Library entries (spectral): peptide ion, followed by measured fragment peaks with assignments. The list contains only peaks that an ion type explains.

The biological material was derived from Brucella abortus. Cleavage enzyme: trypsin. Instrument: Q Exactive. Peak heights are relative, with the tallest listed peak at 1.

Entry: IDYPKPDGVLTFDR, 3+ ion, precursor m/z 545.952
120.081 0.06 = imm. F
136.076 0.42 = imm. Y
175.120 0.41 = y1
226.155 0.69 = int PK
229.119 0.23 = b2
261.124 0.03 = y4-NH3²⁺
273.120 0.05 = y2-NH3
290.144 0.04 = y2
369.177 0.05 = int PDGV
389.220 0.04 = int YPK
437.215 0.26 = y3
495.255 0.14 = int PKPDG
510.264 0.06 = y9²⁺
538.264 0.61 = y4
574.306 0.05 = y10²⁺
594.327 0.24 = int PKPDGV
622.834 0.05 = y11²⁺
623.333 0.05 = y11²⁺ M+1
651.349 0.35 = y5
807.434 0.28 = y7
922.458 0.05 = y8
985.500 0.07 = b9
1019.518 1.00 = y9
Chance of being right: 99%

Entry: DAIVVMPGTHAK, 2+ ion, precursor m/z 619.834
159.077 0.09 = a2
171.150 0.03 = int VV-CO
185.165 0.07 = int IV-CO
187.072 0.22 = b2
199.145 0.07 = int VV
209.105 0.07 = int HA
213.160 0.06 = int IV
272.162 0.13 = a3
300.157 0.75 = b3
305.667 0.03 = y6²⁺
312.229 0.02 = int IVV
355.208 0.12 = y3
393.191 0.08 = int PGTH
399.224 0.28 = b4
456.260 0.02 = y4
464.227 0.12 = int PGTHA
498.292 0.06 = b5
592.322 0.08 = y6-H2O
610.332 1.00 = y6
723.361 0.08 = y7-H2O
741.373 0.41 = y7
840.454 0.58 = y8
939.510 0.42 = y9
Chance of being right: 99%